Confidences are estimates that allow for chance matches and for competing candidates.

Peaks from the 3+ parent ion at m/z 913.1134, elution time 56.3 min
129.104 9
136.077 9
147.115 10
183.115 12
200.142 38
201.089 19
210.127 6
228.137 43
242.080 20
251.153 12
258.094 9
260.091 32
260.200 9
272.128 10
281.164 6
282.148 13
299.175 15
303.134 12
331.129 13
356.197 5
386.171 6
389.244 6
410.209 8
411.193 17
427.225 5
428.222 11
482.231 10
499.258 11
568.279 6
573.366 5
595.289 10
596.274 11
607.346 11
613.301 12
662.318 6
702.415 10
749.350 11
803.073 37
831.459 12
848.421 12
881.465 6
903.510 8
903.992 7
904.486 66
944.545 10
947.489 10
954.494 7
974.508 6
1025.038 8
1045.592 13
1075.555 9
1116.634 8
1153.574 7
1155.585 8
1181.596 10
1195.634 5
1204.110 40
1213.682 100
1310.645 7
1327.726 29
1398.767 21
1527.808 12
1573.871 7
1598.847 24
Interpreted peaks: 1204.110 [y(22) 2+], 260.091 [b(3)], 242.080 [b(3)-H2O], 331.129 [b(4)], 303.134 [a(4)], 147.115 [y(1)], 702.415 [y(6)], 129.104 [y(1)-H2O], 1075.555 [y(20) 2+], 1025.038 [y(19) 2+], 1155.585 [y(21) 2+], 1573.871 [y(14)], 881.465 [y(16) 2+], 974.508 [y(18) 2+]
Best hit: GSDAPC[Carbamidomethyl]TTSVGMDASKEDLIDVLVEK, highly likely
Chemical formula: C113H189N29O45S2
Monoisotopic mass: 2736.2834 Da
Intensity explained: 20%
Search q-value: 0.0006
Protein match: Acetaldehyde dehydrogenase (Acetylating) (RAK27_04075, A0AAW9K6A1)
Organism: Carnobacterium maltaromaticum
Observed mass: 2736.318 Da

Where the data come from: Sample conditions: material: bacterial cells; medium: meat simulation medium; time: exponential growth phase. The proteins underwent trypsin digestion. Instrument = Q Exactive HF-X; fragmentation = HCD.